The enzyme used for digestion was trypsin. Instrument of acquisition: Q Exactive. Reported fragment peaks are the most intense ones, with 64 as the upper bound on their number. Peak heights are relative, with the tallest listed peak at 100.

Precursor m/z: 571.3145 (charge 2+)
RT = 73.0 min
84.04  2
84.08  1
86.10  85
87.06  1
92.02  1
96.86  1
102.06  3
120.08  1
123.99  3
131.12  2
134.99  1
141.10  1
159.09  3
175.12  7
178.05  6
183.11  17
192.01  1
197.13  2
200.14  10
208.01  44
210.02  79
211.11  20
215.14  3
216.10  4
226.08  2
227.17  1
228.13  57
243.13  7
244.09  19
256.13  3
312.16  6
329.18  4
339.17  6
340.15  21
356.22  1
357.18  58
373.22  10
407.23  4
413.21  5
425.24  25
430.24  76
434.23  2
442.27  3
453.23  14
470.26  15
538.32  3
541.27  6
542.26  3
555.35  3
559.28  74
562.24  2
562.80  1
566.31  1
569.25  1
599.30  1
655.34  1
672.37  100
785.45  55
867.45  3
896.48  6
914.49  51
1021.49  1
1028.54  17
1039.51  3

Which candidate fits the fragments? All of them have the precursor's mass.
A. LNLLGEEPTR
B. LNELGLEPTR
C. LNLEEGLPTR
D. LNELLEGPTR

Option D. Matched b and y ion counts: 5 for A, 9 for B, 8 for C and 11 for D.

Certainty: very strong, 99%
Explained peaks: immonium E-H2O (84.04); immonium L/I (86.10); immonium N (87.06); immonium E (102.06); y1 (175.12); a2 (200.14); b2-NH3 (211.11); int. EL-CO (215.14); int. NE-CO (216.10); int. NE-H2O (226.08); int. LL (227.17); b2 (228.13); int. EL (243.13); int. NE (244.09); int. GPT (256.13); a3 (329.18); b3-H2O (339.17); b3-NH3 (340.15); b3 (357.18); y3 (373.22); y4-NH3 (413.21); y4 (430.24); a4 (442.27); b4-NH3 (453.23); b4 (470.26); y5-H2O (541.27); y5-NH3 (542.26); y5 (559.28); prec-NH3²⁺ (562.80); b5-NH3 (566.31); y6-NH3 (655.34); y6 (672.37); y7 (785.45); y8-H2O (896.48); y8 (914.49); y9 (1028.54)